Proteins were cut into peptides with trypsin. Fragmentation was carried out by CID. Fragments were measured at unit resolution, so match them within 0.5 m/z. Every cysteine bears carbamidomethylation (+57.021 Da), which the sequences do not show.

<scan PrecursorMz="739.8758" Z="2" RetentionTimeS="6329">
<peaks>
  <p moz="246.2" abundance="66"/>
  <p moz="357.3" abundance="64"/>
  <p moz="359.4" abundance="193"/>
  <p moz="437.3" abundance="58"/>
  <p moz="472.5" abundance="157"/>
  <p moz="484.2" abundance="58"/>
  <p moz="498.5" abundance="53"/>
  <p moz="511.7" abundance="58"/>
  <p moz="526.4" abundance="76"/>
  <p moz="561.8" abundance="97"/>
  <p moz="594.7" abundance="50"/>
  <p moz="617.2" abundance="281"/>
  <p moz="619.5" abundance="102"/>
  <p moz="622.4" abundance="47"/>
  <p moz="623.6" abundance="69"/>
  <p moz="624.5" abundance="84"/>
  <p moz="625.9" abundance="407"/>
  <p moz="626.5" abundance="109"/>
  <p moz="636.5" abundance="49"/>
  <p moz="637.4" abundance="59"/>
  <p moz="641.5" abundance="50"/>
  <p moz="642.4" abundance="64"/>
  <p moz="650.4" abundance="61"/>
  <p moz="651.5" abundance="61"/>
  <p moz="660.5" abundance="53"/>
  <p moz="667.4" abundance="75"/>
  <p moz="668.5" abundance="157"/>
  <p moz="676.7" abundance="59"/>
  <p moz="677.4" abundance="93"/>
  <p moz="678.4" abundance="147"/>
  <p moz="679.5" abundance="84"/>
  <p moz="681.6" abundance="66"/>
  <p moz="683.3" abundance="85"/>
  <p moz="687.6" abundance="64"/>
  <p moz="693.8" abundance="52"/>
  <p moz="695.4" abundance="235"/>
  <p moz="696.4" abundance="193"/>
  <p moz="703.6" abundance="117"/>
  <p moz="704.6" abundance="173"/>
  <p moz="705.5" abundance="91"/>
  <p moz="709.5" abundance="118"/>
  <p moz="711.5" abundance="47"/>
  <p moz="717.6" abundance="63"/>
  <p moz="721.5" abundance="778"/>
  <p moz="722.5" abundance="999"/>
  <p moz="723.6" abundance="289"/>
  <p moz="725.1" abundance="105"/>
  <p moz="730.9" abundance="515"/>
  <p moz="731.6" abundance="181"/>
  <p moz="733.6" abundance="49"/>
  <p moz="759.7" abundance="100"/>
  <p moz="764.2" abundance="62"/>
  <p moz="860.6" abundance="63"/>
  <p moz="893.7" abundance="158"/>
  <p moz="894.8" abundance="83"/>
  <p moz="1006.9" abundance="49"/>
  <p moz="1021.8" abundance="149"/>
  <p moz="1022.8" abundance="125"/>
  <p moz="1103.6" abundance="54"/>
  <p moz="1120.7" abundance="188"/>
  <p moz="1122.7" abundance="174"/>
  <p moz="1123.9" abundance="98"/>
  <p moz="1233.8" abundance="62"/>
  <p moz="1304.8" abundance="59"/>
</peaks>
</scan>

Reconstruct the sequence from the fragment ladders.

From precursor m/z 739.8758 and charge 2+, the neutral mass comes to 1477.737 Da.

Stepping through the y ions from the C-terminus, beginning from water plus a proton (19.018):
y2 246.2: +227.2 = perhaps A + R, or K/Q + V, or L/I + N (order unknown)
y3 359.4: +113.2 = L/I
y4 472.5: +113.1 = L/I
y5 619.5: +147.0 = F
y6 733.6: +114.1 = N
y7 893.7: +160.1 = C(+57.02)
y8 1021.8: +128.1 = K/Q
y9 1122.7: +100.9 = T
End of the y ladder to MH+: 356.0 = a gap (residues unknown)

Start at 1.007 (a proton) and follow the b series from the N-terminus:
b ion 357.3: +356.3 = a gap (residues unknown)
b ion 860.6: +503.3 = a gap (residues unknown)
b ion 1120.7: +260.1 = perhaps E + M, or F + L/I, or L/I + M(+15.99), or P + Y (order unknown)
b ion 1304.8: +184.1 = perhaps A + L/I, or P + S (order unknown)
Remaining mass between the last b ion and MH+ - H2O: 155.9 = R

Given the precursor mass, the b ion at 1304.8 and the y ion at 246.2 break bonds that are 71.2 apart: A

Putting the steps together: <356.3>T(K/Q)CNFLLAR. This is not a full sequence. Mass does not tell L from I, so L stands for either.

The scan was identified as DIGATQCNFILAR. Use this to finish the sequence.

Gap 356.3 -> DIGA (356.170)
Its calculated mass is 1477.735 Da, and the precursor gives 1477.737.

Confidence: very high
Fragment assignments: 246.2 [y2], 359.4 [y3], 472.5 [y4], 619.5 [y5], 733.6 [y6], 893.7 [y7], 1021.8 [y8], 1122.7 [y9], 561.8 [y9^2+], 625.9 [y11^2+], 357.3 [b4], 860.6 [b8], 1120.7 [b10], 1304.8 [b12], 1103.6 [b10-17], 730.9 [parent-18^2+], 894.8 [y7 isotope], 1123.9 [y9 isotope]